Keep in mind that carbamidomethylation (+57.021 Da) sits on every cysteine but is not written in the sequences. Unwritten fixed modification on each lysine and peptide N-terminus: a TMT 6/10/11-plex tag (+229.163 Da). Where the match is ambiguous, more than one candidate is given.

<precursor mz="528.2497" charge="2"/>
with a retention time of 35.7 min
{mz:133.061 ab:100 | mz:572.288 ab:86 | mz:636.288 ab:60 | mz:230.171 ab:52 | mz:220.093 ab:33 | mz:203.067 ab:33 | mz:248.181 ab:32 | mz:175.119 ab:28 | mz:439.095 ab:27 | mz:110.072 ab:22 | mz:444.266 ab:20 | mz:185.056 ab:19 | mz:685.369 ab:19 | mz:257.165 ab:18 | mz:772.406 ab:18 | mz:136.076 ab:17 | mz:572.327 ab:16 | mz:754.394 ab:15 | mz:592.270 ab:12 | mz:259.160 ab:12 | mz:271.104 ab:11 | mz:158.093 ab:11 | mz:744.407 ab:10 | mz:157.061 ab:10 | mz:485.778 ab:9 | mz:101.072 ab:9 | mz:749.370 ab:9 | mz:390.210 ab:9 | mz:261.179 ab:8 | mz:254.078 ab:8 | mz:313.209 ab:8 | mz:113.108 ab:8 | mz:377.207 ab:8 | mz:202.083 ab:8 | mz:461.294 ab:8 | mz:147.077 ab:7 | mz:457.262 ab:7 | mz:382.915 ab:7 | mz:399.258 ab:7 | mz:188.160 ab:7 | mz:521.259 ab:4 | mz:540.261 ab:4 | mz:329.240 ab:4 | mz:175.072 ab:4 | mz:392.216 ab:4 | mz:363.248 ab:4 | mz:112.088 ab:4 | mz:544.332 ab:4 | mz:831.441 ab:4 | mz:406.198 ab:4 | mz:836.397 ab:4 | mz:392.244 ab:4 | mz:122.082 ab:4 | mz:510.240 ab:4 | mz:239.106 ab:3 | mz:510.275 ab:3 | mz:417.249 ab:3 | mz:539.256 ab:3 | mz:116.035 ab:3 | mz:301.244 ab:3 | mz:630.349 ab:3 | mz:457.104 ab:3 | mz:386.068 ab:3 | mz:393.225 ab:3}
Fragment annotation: y1+ +N = 133.061, y2+ +S = 220.093, b1+ +M(ox) = 377.207, b3+ +SG = 521.259, b4+ +D = 636.288, b5+ +L = 749.370, b6+ +S = 836.397, y1-NH3+ = 116.035, y2-H2O+ = 202.083, y2-NH3+ = 203.067, b3-CH4SO+ = 457.262, b4-CH4SO+ = 572.288, b5-CH4SO+ = 685.369, b6-CH4SO+ = 772.406, whole tag = 230.171
Proposed peptide: M(ox)SGDLSSN
P(correct): 0.99
Modified residues: oxidation on M1
Monoisotopic mass: 1054.4804 Da
Precursor mass error: +4.2 ppm
Order not shown by the fragments: S2-G3

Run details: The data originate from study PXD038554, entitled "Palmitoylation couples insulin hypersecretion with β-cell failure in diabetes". The sample is from Mus musculus. The sample: material: pancreatic islets; extract: acyl-RAC palmitoylated protein enrichment. Peptides were produced with trypsin as the protease. Data acquired on Q Exactive HF.